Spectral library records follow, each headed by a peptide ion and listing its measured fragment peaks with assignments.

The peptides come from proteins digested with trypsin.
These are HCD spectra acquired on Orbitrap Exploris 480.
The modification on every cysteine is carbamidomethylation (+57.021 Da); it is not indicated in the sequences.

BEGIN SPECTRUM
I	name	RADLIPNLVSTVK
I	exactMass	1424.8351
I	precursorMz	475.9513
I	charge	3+
#	M/Z	rel_int	ion
1	115.0856	4
2	120.0808	10
3	129.1022	10	y1-H2O
4	130.0860	6	y1-NH3
5	136.0753	8
6	143.0815	1
7	143.1178	1
8	147.1124	14	y1
9	157.1338	1
10	167.0811	3
11	173.1275	1	TV-CO internal
12	175.1181	2
13	183.1495	1
14	184.1078	4	PN-CO internal
15	185.1645	5	LV-CO internal
16	191.1175	3
17	199.1440	1
18	199.1805	2
19	201.1231	2	TV internal
20	212.1027	22	PN internal
21	213.1593	8	LV internal
22	217.0818	1
23	219.1126	2
24	219.1487	2
25	221.0918	3
26	228.1364	1
27	233.1650	3
28	246.1811	4	y2
29	247.1437	2
30	258.1440	2
31	261.1597	8
32	264.1702	2
33	270.1450	3
34	270.1908	1
35	271.1772	2
36	276.1551	2
37	280.1642	3
38	310.1794	7
39	312.2278	5
40	325.1870	8	b6-NH3 2+
41	326.1434	1	b3-NH3
42	333.7007	2	b6 2+
43	343.1717	39	b3
44	347.2288	3	y3
45	351.2027	1
46	360.2281	9
47	369.2144	1
48	379.2339	7
49	391.1804	2
50	396.2611	2
51	407.2316	2
52	416.2475	2	y4-H2O
53	420.7458	8	y8-NH3 2+
54	424.2570	5	PNLV internal
55	428.2614	3	a4
56	429.2578	45	y8 2+
57	429.3344	1
58	434.2607	21	y4
59	455.2716	2
60	456.2559	100	b4
61	458.2550	2
62	480.2479	2
63	494.2703	1
64	496.2877	10
65	497.2851	2
66	504.2654	3
67	511.2855	2	PNLVS internal
68	524.3156	1
69	533.3284	21	y5
70	541.3452	25	a5
71	569.3397	77	b5
72	576.3105	2
73	593.3264	1
74	594.3264	3
75	595.3549	4
76	612.3320	1	PNLVST internal
77	617.3540	2
78	618.3808	2
79	619.3558	11
80	646.4113	18	y6
81	683.4222	1
82	693.3960	3
83	723.4178	2
84	731.4640	2
85	732.3845	3
86	743.4340	3	y7-NH3
87	760.1923	1
88	760.4577	26	y7
89	762.4537	1
90	771.4261	3
91	780.4330	14	b7
92	789.4587	2
93	807.4321	1
94	811.4319	2
95	833.4233	3
96	840.4835	8	y8-NH3
97	852.4508	3
98	857.5075	40	y8
99	859.5234	2
100	893.5186	2	b8
END SPECTRUM
Match confidence: near certain, 99%

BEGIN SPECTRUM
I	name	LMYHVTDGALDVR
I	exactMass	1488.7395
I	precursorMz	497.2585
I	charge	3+
#	M/Z	rel_int	ion
1	101.0707	13
2	102.0550	5
3	104.0527	19	immonium M
4	110.0711	28	immonium H
5	113.0708	13
6	120.0805	18
7	129.1019	26
8	130.0863	8
9	131.0813	13
10	136.0755	76	immonium Y
11	143.1177	5
12	145.0967	6
13	147.1123	15
14	157.1330	16
15	159.0759	8
16	169.1333	33
17	173.0925	5
18	175.1185	15	y1
19	183.1486	11
20	185.1280	13
21	187.1438	100
22	200.1388	5
23	201.1230	10
24	207.1127	5
25	211.1439	11
26	215.1387	26
27	217.1364	20	a2
28	221.1288	7
29	228.1341	5
30	229.1177	5
31	233.1286	17
32	237.1345	5
33	245.1322	5	b2
34	254.1497	5
35	261.1231	12
36	273.1345	5	b4 2+
37	274.1868	51	y2
38	280.1362	5
39	288.2026	5
40	290.1141	5
41	294.1809	5
42	301.1284	17
43	305.1818	9
44	343.7072	10
45	374.2058	8
46	389.2155	17	y3
47	390.2114	7
48	393.2248	5
49	400.1938	6
50	408.7216	11
51	425.2407	5
52	429.2818	5
53	432.1666	9
54	436.6961	6
55	440.7200	52
56	465.2665	5
57	475.9500	8
58	487.7663	10
59	488.2668	18
60	502.2976	13	y4
61	507.2330	17
62	531.2966	11
63	541.7831	11	y10 2+
64	543.7443	9
65	545.2561	6	b4
66	549.3176	8
67	551.3210	8
68	556.3207	7
69	586.8512	6
70	606.2913	5
71	609.2642	12
72	620.3183	26
73	623.3150	5	y11 2+
74	630.3580	14	y6
75	631.3494	6
76	665.8098	8
77	678.3542	16
78	686.4070	41
79	688.8336	5	y12 2+
80	689.3399	7	y12 2+ iso1
81	696.3122	10
82	719.3784	12
83	732.4310	6
84	735.3327	5
85	745.3718	9	b6
86	747.3754	6
87	748.3772	10
88	764.3945	7
89	765.3875	5
90	779.4037	99
91	783.3748	26
92	809.4024	19
93	816.4402	5
94	846.4312	20	y8
95	849.4699	5
96	872.3969	7
97	879.4264	10
98	880.4322	22
99	945.4971	16	y9
100	988.4573	6	b9
END SPECTRUM
Match confidence: very likely, 90%

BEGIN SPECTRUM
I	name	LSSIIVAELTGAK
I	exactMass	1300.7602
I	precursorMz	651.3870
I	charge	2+
#	M/Z	rel_int	ion
1	101.0709	9
2	102.0548	16	immonium E
3	110.0712	10
4	120.0806	74
5	129.1021	38	y1-H2O
6	130.0862	13	y1-NH3
7	136.0754	25
8	143.1176	7
9	147.1126	29	y1
10	155.1179	8
11	157.0967	12
12	157.1330	8
13	167.0813	15
14	169.0967	6
15	169.1331	7
16	173.1281	41	a2
17	175.1191	8
18	183.1139	10	b2-H2O
19	183.1488	25
20	185.0918	26
21	185.1275	7
22	185.1646	14
23	187.1438	7
24	197.1278	10
25	198.0874	8
26	199.1798	7
27	201.1229	34	b2
28	207.1116	6
29	211.1440	17
30	213.1594	8
31	216.0976	10
32	217.1333	33
33	226.1549	10
34	227.1756	7
35	229.1177	10
36	235.1071	7
37	242.1498	7
38	244.1650	100
39	245.1281	20
40	252.1333	12
41	266.1494	15
42	267.1488	9
43	269.1248	10
44	270.1443	40	b3-H2O
45	275.1707	7	y3
46	284.1606	11
47	288.1564	14	b3
48	295.1436	27
49	311.1723	8
50	345.1554	15
51	345.2130	11
52	355.2381	7
53	357.2505	9
54	363.1633	10
55	373.2441	12	a4
56	376.2209	11	y4
57	377.2051	6
58	383.2319	17	b4-H2O
59	386.2212	18
60	401.2387	13	b4
61	403.2354	7
62	431.2286	8
63	448.2588	6
64	489.3068	7	y5
65	491.2906	18
66	508.2763	15
67	517.2628	10
68	543.8141	7
69	544.3156	8
70	595.3041	10
71	596.3630	13
72	618.3480	13	y6
73	630.3475	10
74	642.3347	8
75	642.8465	7
76	689.3826	46	y7
77	720.4413	10
78	730.3978	8
79	739.4232	13
80	744.3652	7
81	758.3740	18
82	771.4345	58
83	788.4499	78	y8
84	819.5186	7
85	829.4637	8
86	845.4337	7
87	853.3743	7
88	871.4537	22
89	901.5339	77	y9
90	909.4337	12
91	981.5729	74
92	992.5021	12
93	1014.6252	8	y10
94	1018.5221	24
95	1056.5013	17
96	1101.6488	23	y11
97	1117.5944	10
98	1188.6853	13	y12
99	1191.7090	42
100	1204.6117	17
END SPECTRUM
Match confidence: near certain, 99%

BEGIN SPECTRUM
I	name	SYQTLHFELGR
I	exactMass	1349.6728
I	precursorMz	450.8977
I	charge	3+
#	M/Z	rel_int	ion
1	101.0707	10	immonium Q
2	102.0548	15	immonium E
3	104.0526	10
4	110.0711	19	immonium H
5	120.0806	91	immonium F
6	129.1021	28
7	130.0860	10
8	136.0754	100	immonium Y
9	141.1021	3
10	143.1175	4
11	147.1125	28
12	157.0959	3
13	157.1329	3
14	158.0924	3	y1-NH3
15	169.0964	3
16	169.1339	3
17	171.1122	4
18	175.1186	18	y1
19	178.0854	6
20	183.1124	19
21	185.1643	4
22	187.1433	6
23	193.0967	11
24	200.1387	14
25	201.1225	8
26	202.0868	3
27	211.1072	3
28	212.1016	4
29	215.1373	3
30	216.1340	11
31	221.0914	4
32	223.1073	75	a2
33	223.1521	3
34	228.1341	5
35	230.1136	4
36	232.1405	3	y2
37	234.1444	84
38	235.1069	10
39	244.1648	6
40	247.1072	85
41	251.0957	4
42	251.1480	3
43	263.1020	9
44	265.1178	23
45	275.1022	26
46	292.1994	19
47	297.1155	3
48	320.1606	3
49	329.2137	3
50	338.1826	5
51	345.2230	6	y3
52	347.2284	43
53	373.7303	5
54	376.1843	3
55	379.7000	23	y6 2+
56	386.6923	3
57	387.1957	3
58	387.2661	5
59	390.1292	25
60	409.2129	3
61	416.1980	3
62	435.2365	4
63	436.2407	6	y7 2+
64	436.7364	3
65	441.7501	7
66	452.7259	3
67	463.2240	6
68	474.2700	13	y4
69	475.2652	3
70	486.3405	4
71	486.7660	10	y8 2+
72	494.2964	34
73	509.2021	9
74	532.7860	4
75	533.2799	7
76	537.1987	7
77	541.7899	22	y9-H2O 2+
78	542.2842	43	y9-NH3 2+
79	550.7932	6	y9 2+
80	562.7680	6
81	583.3922	45
82	587.3607	3
83	591.3118	5
84	609.3231	70
85	621.3345	24	y5
86	626.3311	8
87	632.3372	4
88	674.3507	10
89	701.3845	3
90	746.4515	4
91	758.3926	15	y6
92	772.3839	8
93	773.3994	14
94	802.4088	3
95	803.4764	17
96	813.4374	3
97	871.4730	7	y7
98	872.4638	3
99	904.4399	7
100	972.5028	3
END SPECTRUM
Match confidence: near certain, 99%